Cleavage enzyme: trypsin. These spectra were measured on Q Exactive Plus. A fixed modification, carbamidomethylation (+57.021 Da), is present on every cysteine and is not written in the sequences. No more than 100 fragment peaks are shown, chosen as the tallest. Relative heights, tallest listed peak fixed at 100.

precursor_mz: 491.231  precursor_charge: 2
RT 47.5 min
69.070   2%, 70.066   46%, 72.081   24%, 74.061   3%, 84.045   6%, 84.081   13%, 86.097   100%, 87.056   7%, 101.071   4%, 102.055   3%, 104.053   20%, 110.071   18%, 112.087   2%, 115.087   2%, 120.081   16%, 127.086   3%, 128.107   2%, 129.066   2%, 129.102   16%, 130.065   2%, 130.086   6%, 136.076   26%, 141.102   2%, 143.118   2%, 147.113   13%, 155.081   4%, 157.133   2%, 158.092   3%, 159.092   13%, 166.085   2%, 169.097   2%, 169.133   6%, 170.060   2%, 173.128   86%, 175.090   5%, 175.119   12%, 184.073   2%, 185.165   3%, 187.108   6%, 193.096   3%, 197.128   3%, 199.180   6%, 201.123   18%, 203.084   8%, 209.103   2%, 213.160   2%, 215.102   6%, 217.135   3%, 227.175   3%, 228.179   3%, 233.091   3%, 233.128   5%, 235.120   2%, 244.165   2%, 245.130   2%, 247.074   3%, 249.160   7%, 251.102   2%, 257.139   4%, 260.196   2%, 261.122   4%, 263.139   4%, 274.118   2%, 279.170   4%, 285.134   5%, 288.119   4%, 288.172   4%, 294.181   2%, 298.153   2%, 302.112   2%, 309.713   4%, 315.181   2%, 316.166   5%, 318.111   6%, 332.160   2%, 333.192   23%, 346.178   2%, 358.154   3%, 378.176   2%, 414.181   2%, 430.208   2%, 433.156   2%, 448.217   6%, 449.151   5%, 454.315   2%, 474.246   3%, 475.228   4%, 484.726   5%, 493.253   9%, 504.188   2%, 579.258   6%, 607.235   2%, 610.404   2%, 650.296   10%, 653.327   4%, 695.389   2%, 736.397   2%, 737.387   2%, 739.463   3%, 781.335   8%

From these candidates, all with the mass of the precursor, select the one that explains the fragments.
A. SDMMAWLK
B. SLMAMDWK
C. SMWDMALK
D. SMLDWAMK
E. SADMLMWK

B = SLMAMDWK. Matched b and y ions per candidate: 2 for A, 8 for B, 2 for C, 3 for D and 2 for E.

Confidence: confident
Peak identities: 147.113: y1, 333.192: y2, 448.217: y3, 579.258: y4, 650.296: y5, 781.335: y6, 201.123: b2, 332.160: b3, 129.102: y1-H2O, 130.086: y1-NH3, 315.181: y2-H2O, 316.166: y2-NH3, 430.208: y3-H2O, 173.128: a2, 175.090: int(MA-CO), 203.084: int(MA), 217.135: int(LM-CO), 245.130: int(LM), 247.074: int(MD), 274.118: int(DW-CO), 302.112: int(DW), 318.111: int(AMD), 433.156: int(MDW), 449.151: int(MAMD), 504.188: int(AMDW), 84.081: imm. K-NH3, 86.097: imm. L/I, 104.053: imm. M, 159.092: imm. W